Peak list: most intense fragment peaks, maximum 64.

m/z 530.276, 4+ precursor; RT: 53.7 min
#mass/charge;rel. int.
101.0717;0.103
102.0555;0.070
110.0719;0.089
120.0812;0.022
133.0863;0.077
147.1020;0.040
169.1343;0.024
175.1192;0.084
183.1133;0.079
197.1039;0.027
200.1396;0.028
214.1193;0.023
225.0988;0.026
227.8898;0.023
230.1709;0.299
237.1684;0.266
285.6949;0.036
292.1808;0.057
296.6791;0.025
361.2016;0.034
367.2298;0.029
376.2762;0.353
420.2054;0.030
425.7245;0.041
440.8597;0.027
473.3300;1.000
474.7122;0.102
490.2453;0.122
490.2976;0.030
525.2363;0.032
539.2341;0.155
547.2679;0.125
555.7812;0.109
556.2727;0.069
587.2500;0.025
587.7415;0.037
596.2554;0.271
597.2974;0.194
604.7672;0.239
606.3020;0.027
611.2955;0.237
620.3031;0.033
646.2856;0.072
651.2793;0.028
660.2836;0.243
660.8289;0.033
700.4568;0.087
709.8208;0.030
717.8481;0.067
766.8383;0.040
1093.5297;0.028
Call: (+229.16)-HRS(+79.97)EEENQVNLPK(+229.16)
Reliability: near certain, 99%
Close rivals: none close
Molecular formula: C81[13C]8H147N24[15N]2O31P
Monoisotopic mass: 2117.0672 Da
Intensity explained: 74%
Bonds covered: 9 of 12
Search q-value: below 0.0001
Observed mass: 2117.075 Da
Identified fragments: 473.3300: y2, 376.2762: y1, 230.1709: tag ion, 596.2554: b7(2+), 237.1684: y2(2+), 660.2836: b8(2+), 611.2955: b8-H3PO4(2+), 539.2341: b6(2+), 547.2679: b7-H3PO4(2+), 490.2453: b6-H3PO4(2+), 101.0717: imm. Q, 474.7122: b5(2+), 110.0719: imm. H, 700.4568: y4, 102.0555: imm. E, 717.8481: b10-H3PO4(2+), 425.7245: b5-H3PO4(2+), 766.8383: b10(2+), 587.7415: b7-NH3(2+), 361.2016: b4-H3PO4(2+), 660.8289: b9-H3PO4(2+), 709.8208: b9(2+), 367.2298: b1, 1093.5297: b7-H3PO4, 651.2793: b8-H2O(2+), 587.2500: b7-H2O(2+), 296.6791: b3-H3PO4(2+), 214.1193: internal VN

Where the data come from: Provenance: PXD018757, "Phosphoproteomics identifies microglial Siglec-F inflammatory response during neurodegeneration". Species of origin: Mus musculus. Experimental condition: method: TMT labelled, phosphopeptide enrichment, LC-MS/MS. Proteins were cut into peptides with trypsin. For these spectra the fragmentation method was HCD.